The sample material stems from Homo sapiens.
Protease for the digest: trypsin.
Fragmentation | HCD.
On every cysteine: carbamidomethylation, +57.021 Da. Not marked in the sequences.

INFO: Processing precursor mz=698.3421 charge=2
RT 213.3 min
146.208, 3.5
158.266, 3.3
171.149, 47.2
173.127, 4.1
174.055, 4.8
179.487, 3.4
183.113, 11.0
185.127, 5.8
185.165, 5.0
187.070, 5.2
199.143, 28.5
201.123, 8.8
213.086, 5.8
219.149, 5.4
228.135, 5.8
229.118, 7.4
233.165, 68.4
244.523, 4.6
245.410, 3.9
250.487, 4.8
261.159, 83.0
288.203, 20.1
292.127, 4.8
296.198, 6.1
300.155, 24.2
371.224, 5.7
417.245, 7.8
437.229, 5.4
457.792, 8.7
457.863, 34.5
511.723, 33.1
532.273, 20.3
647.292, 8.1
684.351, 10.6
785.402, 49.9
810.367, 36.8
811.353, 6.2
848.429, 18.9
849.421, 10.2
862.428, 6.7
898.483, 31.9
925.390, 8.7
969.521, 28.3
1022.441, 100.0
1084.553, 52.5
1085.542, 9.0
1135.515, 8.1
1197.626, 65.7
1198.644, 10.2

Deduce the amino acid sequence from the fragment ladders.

The neutral mass of the precursor (m/z 698.3421, 2+) is 1394.670 Da.

Take water plus a proton (19.018) as the start and read the y series from the C-terminus:
y2 288.203: +269.185 = a gap, perhaps L/I + R
y3 417.245: +129.042 = E
y4 532.273: +115.028 = D
y5 647.292: +115.019 = a gap consistent with D
y6 810.367: +163.075 = Y
y7 925.390: +115.023 = D
y8 1022.441: +97.051 = P
y9 1135.515: +113.074 = L/I
Last y ion to whole peptide (MH+): 260.16 = a gap, perhaps F + L/I

The steps fix [gap 260.16]LPDY[gap 115.019]DE[gap 269.185], where a mass stands for residues that they leave open. Read L as L or I.

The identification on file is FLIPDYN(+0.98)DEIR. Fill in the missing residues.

260.16: FL, 260.152 by calculation
115.019: N(+0.98), 115.027 by calculation
269.185: IR, 269.185 by calculation
Total: 1394.672 Da calculated, 1394.670 Da from the precursor.

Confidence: confident
Fragment annotation:
213.086: int. PD
233.165: a2
261.159: b2
288.203: y2
417.245: y3
511.723: y8^2
532.273: y4
647.292: y5
810.367: y6
925.390: y7
1022.441: y8
1135.515: y9